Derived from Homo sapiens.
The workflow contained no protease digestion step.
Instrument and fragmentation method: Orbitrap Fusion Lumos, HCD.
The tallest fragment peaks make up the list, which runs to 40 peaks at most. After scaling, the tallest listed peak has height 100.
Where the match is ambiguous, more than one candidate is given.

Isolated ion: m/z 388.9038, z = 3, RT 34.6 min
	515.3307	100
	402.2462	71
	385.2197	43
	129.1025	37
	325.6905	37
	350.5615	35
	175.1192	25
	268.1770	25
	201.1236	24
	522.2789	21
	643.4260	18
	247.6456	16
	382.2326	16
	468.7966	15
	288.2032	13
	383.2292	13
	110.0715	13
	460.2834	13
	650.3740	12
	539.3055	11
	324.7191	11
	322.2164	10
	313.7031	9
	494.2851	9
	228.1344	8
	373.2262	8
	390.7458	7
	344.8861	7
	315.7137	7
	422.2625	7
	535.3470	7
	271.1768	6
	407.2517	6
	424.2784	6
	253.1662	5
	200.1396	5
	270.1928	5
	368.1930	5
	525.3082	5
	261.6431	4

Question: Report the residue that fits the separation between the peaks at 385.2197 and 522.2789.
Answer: Taking the difference yields 137.0592, in agreement with histidine (H), residue mass 137.0589.

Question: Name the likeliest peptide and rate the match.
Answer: DLRHKLNLR
Match confidence: high

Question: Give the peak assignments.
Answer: [(110.0715, "imm. H"), (175.1192, "y1"), (200.1396, "internal-LN-CO"), (201.1236, "a2"), (228.1344, "internal-LN"), (261.6431, "b4++"), (270.1928, "y2-H2O"), (271.1768, "y2-NH3"), (288.2032, "y2"), (313.7031, "y5-NH3++"), (322.2164, "y5++"), (325.6905, "b5++"), (350.5615, "y8+++"), (368.1930, "b3-NH3"), (373.2262, "b6-H2O++"), (382.2326, "b6++"), (383.2292, "precursor-NH3+++"), (385.2197, "b3"), (390.7458, "y6++"), (402.2462, "y3"), (407.2517, "internal-LRH"), (422.2625, "internal-RHK"), (460.2834, "y7-NH3++"), (468.7966, "y7++"), (494.2851, "a4"), (515.3307, "y4"), (522.2789, "b4"), (535.3470, "internal-LRHK"), (643.4260, "y5"), (650.3740, "b5")]